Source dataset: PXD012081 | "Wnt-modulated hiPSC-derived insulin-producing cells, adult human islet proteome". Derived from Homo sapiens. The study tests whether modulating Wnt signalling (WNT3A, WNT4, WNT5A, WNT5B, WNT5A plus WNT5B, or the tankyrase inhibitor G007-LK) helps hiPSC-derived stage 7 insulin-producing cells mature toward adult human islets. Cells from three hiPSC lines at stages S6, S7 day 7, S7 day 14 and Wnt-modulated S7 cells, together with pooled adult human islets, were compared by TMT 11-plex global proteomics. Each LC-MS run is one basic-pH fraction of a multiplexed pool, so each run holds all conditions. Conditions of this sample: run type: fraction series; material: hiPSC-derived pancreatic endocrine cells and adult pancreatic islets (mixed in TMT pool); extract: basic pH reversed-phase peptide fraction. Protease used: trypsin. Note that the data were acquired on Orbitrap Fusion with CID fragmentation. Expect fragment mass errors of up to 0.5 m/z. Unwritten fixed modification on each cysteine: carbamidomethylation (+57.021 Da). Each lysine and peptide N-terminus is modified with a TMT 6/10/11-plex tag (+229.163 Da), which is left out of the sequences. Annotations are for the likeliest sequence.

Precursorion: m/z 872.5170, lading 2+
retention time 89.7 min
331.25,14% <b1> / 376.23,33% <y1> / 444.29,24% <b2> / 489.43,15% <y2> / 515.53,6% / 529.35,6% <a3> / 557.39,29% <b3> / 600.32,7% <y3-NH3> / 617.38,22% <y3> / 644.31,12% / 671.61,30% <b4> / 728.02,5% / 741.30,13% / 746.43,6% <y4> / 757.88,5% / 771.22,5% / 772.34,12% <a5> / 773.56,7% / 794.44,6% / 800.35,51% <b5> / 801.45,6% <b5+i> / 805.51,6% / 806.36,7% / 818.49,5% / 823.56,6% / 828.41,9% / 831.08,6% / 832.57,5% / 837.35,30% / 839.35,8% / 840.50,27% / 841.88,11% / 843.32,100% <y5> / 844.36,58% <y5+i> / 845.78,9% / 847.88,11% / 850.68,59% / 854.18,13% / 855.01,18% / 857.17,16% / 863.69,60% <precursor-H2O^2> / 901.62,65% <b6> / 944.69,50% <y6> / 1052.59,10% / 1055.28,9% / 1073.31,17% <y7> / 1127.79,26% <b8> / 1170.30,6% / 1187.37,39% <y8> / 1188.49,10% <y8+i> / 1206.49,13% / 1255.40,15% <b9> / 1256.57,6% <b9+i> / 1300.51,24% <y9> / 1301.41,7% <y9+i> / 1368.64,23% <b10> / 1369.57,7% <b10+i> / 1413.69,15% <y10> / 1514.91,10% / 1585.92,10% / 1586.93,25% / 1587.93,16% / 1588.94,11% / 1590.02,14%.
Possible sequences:
  TLLNETPEQIK (firm, 99%)
PTMs: only the fixed ones
Calculated mass: 1743.0184 Da
Bonds covered: 10 of 10
Species: Homo sapiens
Neutral mass: 1743.019 Da
Residues the ladder does not order: none